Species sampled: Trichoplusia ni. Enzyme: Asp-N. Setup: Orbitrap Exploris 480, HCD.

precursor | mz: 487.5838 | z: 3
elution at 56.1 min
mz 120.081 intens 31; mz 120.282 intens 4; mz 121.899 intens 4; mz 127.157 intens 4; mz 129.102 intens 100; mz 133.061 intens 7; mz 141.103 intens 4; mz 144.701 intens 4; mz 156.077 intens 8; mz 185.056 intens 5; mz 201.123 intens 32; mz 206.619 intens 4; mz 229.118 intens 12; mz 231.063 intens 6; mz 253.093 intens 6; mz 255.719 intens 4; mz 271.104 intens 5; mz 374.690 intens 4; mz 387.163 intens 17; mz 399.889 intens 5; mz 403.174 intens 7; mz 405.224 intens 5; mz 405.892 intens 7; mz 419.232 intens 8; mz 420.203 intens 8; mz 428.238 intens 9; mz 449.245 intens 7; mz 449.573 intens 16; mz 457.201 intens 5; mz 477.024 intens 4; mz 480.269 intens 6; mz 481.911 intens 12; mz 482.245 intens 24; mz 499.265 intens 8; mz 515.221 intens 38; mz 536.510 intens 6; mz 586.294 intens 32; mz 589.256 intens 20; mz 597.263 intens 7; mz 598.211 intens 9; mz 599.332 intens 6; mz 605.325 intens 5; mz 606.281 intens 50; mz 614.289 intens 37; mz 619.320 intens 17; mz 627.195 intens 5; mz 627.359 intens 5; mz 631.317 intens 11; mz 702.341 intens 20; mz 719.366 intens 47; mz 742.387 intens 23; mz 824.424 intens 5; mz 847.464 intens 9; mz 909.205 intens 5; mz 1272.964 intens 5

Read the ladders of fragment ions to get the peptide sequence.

Precursor at m/z 487.5838 and 3+, hence neutral mass 1459.730 Da.

The y series goes from the C-terminus, and its starting value is water plus a proton (19.018):
y1 133.061: +114.043 = N
y3 420.203: +287.142 = a gap that could be M + R, or T + W
y4 606.281: +186.078 = W
y5 719.366: +113.085 = L/I
y6 847.464: +128.098 = K
Interval from the last y ion to the full peptide (MH+): 613.27 = a gap that this step does not resolve

With a proton (1.007) as the starting point, the b ladder from the N-terminus reads:
b2 231.063: +230.056 = tentatively D + D
b3 387.163: +156.100 = R
b4 515.221: +128.058 = Q
b5 614.289: +99.068 = V
b6 742.387: +128.098 = K

Combined: (230.056 Da)RQVKLW(287.142 Da)N. These steps give only the mass of each gap. L is written for L/I.

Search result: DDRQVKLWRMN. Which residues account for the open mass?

Gap 230.056 -> DD (230.054)
Gap 287.142 -> RM (287.142)
The whole peptide comes to 1459.735 Da, against 1459.730 measured.

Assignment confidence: fairly high
Other contenders: DDRQVKIWRMN, very low
Fragment matches for the first candidate: y4 = 606.281, y5 = 719.366, b4 = 515.221, b5 = 614.289, a5 = 586.294, b6 = 742.387, y5-NH3 = 702.341, y4-NH3 = 589.256, b3 = 387.163, parent-NH3(3+) = 481.911, b7(2+) = 428.238, y6 = 847.464, y3 = 420.203, b7-H2O(2+) = 419.232, internal DRQV = 499.265, y3-NH3 = 403.174, b5-NH3 = 597.263, y1 = 133.061, y10(3+) = 449.245, b9(2+) = 599.332, b2 = 231.063